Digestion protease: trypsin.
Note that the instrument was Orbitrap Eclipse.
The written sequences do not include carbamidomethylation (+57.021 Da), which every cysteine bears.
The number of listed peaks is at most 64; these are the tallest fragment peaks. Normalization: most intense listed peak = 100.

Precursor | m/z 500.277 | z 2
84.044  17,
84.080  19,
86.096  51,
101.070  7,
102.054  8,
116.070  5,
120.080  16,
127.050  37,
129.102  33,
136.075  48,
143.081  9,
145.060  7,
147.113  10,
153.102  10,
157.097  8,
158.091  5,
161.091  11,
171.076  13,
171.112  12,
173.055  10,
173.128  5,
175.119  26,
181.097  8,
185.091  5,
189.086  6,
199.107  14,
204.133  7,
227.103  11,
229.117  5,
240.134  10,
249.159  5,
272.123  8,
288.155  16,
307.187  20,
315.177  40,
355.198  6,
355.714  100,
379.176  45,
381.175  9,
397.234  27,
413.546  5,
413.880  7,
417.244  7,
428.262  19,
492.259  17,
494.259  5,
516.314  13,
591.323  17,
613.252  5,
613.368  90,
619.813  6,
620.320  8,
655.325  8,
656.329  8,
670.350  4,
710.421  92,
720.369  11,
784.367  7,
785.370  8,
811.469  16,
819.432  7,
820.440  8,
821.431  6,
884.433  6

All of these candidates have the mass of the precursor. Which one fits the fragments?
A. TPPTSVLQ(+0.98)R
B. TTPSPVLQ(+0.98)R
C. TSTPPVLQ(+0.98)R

C (TSTPPVLQ(+0.98)R).

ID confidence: secure, 98%
Peak annotations:
y6++: 355.71
y6: 710.42
y5: 613.37
Imm-L/I: 86.10
y7-H2O++: 397.23
y1: 175.12
y5++: 307.19
y7: 811.47
TP internal: 199.11
b2-H2O: 171.08
y4: 516.31
TP-CO internal: 171.11
a2: 161.09
TP-H2O internal: 181.10
b3-H2O: 272.12
y3: 417.24
b2: 189.09
y1-NH3: 158.09